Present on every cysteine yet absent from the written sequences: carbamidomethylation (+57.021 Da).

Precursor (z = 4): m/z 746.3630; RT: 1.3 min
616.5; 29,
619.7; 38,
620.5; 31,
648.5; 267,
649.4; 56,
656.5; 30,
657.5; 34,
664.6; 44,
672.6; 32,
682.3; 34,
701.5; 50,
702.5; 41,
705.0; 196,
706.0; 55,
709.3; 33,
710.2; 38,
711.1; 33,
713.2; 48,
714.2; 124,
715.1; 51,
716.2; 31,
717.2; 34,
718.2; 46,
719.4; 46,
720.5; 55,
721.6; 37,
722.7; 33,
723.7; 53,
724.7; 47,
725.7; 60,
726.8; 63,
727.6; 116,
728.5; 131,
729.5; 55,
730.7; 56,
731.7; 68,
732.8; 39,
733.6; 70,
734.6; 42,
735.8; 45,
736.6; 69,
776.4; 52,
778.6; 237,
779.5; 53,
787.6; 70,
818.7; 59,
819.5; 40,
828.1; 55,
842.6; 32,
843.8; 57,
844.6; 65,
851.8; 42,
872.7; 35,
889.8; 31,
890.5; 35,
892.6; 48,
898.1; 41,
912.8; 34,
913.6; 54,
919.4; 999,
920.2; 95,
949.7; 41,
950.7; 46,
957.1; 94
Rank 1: LLSDVEGEKIDEVFIGSCM[+15.9949]TNIGHFR (75%) / LLSDVQGEKIDEVFIGSCM[+15.9949]TNIGHFR at M+1 (25%)
The evidence is split between these peptides.
Measured neutral mass: 2981.423 Da
Labelled peaks, taking the likeliest candidate: 648.5 -> y11++; 705.0 -> y12++; 778.6 -> y13++; 919.4 -> y24+++; 657.5 -> b6

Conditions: The protease used was trypsin. Measurements were performed with LTQ Orbitrap Velos as the instrument. Expect fragment mass errors of up to 0.5 m/z.